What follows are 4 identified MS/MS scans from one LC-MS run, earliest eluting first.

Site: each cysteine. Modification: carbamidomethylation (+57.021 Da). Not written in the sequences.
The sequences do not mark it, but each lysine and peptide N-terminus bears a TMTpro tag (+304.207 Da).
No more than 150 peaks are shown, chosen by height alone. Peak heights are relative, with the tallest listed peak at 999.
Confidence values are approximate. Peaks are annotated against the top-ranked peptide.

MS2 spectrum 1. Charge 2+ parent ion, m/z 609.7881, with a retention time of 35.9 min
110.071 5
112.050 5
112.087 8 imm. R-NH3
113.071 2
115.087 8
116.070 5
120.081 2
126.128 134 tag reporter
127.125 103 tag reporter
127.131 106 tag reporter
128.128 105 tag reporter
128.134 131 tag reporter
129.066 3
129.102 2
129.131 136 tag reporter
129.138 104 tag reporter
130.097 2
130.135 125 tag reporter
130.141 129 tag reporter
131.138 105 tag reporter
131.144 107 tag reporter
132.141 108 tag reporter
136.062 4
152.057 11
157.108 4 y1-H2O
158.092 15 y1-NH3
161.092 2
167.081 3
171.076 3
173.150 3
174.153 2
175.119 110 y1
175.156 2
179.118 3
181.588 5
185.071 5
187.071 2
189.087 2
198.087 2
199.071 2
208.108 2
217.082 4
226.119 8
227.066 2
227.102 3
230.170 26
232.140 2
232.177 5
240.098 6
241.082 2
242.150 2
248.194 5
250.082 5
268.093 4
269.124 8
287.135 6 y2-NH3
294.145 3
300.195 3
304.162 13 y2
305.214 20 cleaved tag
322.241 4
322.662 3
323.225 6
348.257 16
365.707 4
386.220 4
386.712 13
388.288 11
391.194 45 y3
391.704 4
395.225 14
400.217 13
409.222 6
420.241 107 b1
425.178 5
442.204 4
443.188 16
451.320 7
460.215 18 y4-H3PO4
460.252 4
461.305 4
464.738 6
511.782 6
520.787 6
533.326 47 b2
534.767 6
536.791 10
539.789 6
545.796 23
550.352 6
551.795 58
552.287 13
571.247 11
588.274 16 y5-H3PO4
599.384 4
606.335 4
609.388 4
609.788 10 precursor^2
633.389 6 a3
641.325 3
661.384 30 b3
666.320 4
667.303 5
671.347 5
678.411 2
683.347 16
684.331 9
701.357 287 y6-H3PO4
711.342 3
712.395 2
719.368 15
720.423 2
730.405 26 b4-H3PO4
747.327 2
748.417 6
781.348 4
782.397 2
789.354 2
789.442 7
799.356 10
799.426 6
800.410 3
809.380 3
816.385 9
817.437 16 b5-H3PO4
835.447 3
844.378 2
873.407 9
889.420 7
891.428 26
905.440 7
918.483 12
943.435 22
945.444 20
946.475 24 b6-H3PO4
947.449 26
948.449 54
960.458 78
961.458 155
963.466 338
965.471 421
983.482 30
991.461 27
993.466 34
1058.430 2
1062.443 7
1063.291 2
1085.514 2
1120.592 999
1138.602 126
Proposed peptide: DLQS[+79.9663]SER [0.98]

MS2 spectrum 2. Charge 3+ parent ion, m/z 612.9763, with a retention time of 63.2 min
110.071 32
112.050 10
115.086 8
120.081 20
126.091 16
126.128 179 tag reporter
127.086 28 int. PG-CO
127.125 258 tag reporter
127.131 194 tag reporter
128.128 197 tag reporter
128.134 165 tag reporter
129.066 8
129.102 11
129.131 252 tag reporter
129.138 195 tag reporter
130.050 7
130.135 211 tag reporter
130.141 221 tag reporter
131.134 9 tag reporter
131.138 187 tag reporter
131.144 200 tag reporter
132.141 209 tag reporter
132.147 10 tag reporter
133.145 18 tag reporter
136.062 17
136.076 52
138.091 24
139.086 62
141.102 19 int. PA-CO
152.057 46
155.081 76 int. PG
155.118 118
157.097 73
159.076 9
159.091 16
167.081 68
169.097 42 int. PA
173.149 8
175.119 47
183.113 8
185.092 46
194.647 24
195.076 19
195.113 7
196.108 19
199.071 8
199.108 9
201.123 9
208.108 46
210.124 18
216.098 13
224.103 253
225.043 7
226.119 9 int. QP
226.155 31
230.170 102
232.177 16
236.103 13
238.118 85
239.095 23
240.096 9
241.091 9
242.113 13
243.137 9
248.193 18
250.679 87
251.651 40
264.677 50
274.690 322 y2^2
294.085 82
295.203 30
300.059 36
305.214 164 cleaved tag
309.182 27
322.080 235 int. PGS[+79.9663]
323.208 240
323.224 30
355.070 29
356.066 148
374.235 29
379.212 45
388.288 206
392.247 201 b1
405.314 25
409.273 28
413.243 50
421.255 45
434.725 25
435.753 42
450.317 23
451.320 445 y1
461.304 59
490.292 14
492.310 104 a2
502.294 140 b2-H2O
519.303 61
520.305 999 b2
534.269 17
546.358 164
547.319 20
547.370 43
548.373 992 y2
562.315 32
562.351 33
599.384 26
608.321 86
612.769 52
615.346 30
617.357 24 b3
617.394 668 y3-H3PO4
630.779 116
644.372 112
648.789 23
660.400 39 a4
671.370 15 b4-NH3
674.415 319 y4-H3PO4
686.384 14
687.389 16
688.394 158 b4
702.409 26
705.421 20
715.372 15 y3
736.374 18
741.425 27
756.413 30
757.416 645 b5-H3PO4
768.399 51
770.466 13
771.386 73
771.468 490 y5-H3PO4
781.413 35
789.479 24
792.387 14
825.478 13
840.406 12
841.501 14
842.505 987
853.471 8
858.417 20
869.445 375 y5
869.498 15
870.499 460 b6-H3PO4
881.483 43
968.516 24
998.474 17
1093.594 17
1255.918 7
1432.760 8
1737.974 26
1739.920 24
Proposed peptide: SQPAS[+79.9663]IPGS[+79.9663]PK [0.99]

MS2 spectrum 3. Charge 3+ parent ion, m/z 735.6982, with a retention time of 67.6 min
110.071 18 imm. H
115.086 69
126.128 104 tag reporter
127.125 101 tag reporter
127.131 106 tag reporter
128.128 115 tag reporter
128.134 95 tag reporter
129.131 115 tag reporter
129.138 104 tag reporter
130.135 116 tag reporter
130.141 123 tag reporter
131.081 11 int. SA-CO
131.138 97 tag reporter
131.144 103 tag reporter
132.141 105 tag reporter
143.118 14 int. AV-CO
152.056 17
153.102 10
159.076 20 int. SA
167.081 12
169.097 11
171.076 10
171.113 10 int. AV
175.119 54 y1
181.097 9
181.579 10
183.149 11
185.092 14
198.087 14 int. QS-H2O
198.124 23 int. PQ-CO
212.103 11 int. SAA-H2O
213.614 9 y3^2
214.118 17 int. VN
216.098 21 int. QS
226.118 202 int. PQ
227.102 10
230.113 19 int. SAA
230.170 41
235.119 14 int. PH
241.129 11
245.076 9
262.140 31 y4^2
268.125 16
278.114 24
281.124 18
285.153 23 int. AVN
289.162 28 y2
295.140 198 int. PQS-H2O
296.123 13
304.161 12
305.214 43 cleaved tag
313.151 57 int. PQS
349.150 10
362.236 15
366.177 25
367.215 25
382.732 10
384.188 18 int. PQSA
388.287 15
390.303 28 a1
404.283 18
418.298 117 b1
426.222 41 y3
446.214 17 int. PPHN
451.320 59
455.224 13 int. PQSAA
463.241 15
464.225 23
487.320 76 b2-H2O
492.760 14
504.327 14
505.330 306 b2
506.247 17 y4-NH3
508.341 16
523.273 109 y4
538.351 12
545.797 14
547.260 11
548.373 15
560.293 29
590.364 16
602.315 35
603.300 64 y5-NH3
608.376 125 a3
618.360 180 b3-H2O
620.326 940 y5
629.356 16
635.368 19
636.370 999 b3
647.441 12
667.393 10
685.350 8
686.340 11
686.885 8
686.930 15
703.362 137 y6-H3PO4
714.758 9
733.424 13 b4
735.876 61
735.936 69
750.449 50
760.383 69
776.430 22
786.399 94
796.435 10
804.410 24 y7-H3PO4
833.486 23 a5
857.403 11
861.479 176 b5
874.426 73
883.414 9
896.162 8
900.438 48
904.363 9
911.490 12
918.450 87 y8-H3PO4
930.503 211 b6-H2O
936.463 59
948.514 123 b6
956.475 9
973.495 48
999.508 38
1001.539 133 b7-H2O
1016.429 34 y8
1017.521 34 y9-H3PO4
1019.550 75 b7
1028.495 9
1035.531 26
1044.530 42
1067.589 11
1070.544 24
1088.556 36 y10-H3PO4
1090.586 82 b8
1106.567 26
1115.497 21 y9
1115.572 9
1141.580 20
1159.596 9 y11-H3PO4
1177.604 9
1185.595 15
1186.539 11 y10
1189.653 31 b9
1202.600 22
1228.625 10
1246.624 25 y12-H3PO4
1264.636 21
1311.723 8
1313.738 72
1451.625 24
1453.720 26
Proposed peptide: LSMPQSAAVNTT[+79.9663]PPHNR [0.98]

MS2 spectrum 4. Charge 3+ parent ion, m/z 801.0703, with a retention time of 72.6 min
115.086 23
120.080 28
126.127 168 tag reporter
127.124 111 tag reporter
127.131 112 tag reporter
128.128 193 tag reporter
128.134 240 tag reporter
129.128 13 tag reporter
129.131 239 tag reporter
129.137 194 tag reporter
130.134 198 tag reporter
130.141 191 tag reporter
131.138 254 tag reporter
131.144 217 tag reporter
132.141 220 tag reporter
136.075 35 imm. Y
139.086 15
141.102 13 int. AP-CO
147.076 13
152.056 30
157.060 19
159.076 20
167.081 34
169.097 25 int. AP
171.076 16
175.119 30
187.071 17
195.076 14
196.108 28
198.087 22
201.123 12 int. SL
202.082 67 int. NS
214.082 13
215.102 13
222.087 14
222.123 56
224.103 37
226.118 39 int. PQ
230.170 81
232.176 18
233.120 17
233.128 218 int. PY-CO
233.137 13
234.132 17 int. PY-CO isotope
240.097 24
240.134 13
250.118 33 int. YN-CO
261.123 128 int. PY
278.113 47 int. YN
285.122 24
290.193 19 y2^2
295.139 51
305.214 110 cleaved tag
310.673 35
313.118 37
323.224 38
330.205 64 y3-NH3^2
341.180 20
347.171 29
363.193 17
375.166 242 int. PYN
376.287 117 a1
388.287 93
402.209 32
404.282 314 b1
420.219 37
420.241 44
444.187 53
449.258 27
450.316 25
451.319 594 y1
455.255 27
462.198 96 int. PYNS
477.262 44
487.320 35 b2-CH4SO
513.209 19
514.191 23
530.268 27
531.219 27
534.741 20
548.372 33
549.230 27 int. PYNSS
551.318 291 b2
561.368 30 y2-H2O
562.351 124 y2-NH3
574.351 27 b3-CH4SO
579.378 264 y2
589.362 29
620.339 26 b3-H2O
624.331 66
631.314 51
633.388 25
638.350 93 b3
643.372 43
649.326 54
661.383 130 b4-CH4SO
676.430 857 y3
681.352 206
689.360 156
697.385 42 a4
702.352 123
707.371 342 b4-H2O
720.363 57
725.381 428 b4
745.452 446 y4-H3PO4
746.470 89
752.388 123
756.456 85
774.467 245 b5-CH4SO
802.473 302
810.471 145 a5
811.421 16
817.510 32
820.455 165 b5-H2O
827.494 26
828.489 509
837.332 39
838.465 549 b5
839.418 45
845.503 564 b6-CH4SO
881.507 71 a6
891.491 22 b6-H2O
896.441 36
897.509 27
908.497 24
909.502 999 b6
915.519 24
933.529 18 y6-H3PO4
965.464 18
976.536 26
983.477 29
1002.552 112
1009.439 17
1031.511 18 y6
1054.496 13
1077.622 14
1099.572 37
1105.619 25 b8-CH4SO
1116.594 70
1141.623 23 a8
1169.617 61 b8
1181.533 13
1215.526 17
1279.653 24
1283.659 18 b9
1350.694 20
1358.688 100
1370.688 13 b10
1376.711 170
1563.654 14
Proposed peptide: VM[+15.9949]SSLAPYNSSTS[+79.9663]PQK [0.85]; VM[+15.9949]SSLAPYNSS[+79.9663]TSPQK [0.05]

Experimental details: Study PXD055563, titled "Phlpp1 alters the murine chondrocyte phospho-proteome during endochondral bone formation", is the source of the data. This sample is of Mus musculus origin. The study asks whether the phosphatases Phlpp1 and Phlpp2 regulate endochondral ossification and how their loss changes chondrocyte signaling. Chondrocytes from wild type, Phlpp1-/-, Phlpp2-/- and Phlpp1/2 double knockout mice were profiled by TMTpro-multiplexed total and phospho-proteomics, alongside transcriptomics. Peptides were generated by digestion with trypsin. Measured on Orbitrap Fusion Lumos.